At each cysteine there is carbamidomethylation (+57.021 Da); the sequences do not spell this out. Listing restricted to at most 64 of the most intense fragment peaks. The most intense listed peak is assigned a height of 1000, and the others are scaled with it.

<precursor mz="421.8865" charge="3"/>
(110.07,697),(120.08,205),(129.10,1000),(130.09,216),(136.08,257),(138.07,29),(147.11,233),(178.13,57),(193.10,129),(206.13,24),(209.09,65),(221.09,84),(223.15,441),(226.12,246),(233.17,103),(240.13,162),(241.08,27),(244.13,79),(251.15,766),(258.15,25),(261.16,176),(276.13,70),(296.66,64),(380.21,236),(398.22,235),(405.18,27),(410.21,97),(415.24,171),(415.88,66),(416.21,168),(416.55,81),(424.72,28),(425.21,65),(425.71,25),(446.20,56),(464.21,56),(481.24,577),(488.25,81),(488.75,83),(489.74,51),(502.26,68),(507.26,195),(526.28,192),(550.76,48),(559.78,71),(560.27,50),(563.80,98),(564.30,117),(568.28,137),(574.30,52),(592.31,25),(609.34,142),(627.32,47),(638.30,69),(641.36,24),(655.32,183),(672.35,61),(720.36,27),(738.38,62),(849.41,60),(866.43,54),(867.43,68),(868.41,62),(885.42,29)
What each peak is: immonium H 110.07 | immonium F 120.08 | y1-H2O 129.10 | y1-NH3 130.09 | immonium Y 136.08 | y1 147.11 | internal GY-CO 193.10 | internal GY 221.09 | a2 223.15 | internal EK-H2O 240.13 | y2-NH3 244.13 | b2 251.15 | internal EK 258.15 | y2 261.16 | internal FQ 276.13 | y5-NH3++ 296.66 | b3-H2O 380.21 | b3 398.22 | internal FQE 405.18 | precursor-H2O+++ 415.88 | precursor-NH3+++ 416.21 | y7-H2O++ 424.72 | y7-NH3++ 425.21 | y4-NH3 464.21 | y4 481.24 | y8++ 507.26 | b4 526.28 | b9-NH3++ 550.76 | y9++ 563.80 | y9++ isotope 564.30 | y5-NH3 592.31 | y5 609.34 | a5 627.32 | b5-NH3 638.30 | b5 655.32 | y6-H2O 720.36 | y6 738.38 | y7-NH3 849.41 | y7 866.43
Best match: HLFQEKGYNK [confident, 99%]
Calculated monoisotopic mass: 1262.6408 Da; Error: -2.4 ppm; Explained intensity: 80%; Bonds covered: 8 of 9; From protein: Acetylcholine receptor subunit delta (CHRND, Q07001); Position in protein: 31-40; Neutral mass: 1262.638 Da; Residues the ladder does not order: G7-Y8

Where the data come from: Sample: Homo sapiens. Proteolysis: trypsin. Spectra were acquired by HCD fragmentation.